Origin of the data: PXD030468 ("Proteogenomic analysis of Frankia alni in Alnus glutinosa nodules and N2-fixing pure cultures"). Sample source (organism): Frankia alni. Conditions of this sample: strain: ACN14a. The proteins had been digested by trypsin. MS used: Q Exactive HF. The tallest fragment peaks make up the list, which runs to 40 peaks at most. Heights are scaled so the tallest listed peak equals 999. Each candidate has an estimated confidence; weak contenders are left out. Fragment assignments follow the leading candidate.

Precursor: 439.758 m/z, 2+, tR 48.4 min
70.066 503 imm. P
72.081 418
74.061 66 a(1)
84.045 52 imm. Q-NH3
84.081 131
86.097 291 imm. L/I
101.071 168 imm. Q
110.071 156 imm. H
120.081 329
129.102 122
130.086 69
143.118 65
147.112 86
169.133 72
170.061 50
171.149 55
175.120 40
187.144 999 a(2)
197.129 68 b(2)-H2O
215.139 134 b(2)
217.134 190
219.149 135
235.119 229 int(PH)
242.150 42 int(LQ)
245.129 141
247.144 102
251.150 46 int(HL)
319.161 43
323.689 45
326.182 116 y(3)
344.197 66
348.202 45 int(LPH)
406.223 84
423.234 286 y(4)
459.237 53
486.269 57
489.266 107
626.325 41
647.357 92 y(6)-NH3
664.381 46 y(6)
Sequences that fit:
  TLQLPHLG 90%
PTMs: none
Calculated mass: 877.5022 Da
Backbone bonds with an ion: 3 of 7
Protein match: TIGR03089 family protein (FRAAL1224, Q0RRD5)
Position in protein: 306-313
Organism: Frankia alni